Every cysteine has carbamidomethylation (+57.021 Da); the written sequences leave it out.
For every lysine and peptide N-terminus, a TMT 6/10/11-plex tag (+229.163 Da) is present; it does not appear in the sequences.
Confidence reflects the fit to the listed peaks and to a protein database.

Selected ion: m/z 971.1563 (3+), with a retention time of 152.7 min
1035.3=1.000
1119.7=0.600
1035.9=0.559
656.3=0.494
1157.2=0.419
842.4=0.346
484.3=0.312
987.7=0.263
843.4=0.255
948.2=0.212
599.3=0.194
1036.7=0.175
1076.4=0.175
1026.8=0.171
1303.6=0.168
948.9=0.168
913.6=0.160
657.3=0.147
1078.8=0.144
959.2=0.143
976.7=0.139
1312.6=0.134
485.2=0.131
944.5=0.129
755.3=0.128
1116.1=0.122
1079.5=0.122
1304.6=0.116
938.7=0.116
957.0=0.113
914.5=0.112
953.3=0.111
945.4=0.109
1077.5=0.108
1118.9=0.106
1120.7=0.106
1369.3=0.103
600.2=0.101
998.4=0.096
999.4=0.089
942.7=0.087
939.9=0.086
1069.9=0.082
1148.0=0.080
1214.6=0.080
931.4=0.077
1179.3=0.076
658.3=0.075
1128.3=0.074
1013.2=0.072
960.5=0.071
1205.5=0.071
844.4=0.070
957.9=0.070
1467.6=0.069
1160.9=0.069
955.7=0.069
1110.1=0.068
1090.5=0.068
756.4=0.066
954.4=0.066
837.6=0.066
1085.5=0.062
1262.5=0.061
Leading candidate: LEGDM(ox)ATIQ(deam)VYEETSGVSVGDPVLR (0.85) / LEGDM(ox)ATIQVYEETSGVSVGDPVLR picked at isotope +1 (0.05)
The extra dalton could be deamidation or an isotope peak.
PTMs: oxidation on M5 and deamidation on Q9 | Precursor error: +3.4 ppm | Share of listed intensity explained: 52% | Protein match: V-type proton ATPase catalytic subunit A (ATP6V1A, P38606) | Protein's organism: Homo sapiens | Order not fixed by the main ion series: L1-I8, V10-Y11, E12-T14, G16-V17, P22-V23
Annotation for the first candidate: 484.3 is y4, 599.3 is y5, 656.3 is y6, 755.3 is y7, 842.4 is y8, 998.4 is y10, 1085.5 is y11, 1076.4 is b8, 1205.5 is b9, 1467.6 is b11, 1035.3 is b17++, 1078.8 is b18++, 1157.2 is b20++, 1214.6 is b21++, 1312.6 is b23++, 1369.3 is b24++, 1069.9 is b18-H2O++, 1119.7 is b19-H2O++, 1148.0 is b20-H2O++, 1303.6 is b23-H2O++, 485.2 is y4 M+1, 600.2 is y5 M+1, 657.3 is y6 M+1, 756.4 is y7 M+1, 1077.5 is b8 M+1

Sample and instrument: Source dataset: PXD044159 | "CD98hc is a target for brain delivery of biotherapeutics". Sample: Homo sapiens. Digestion enzyme: trypsin. Acquired on Orbitrap Fusion with CID. Fragment m/z values are accurate only to about 0.5.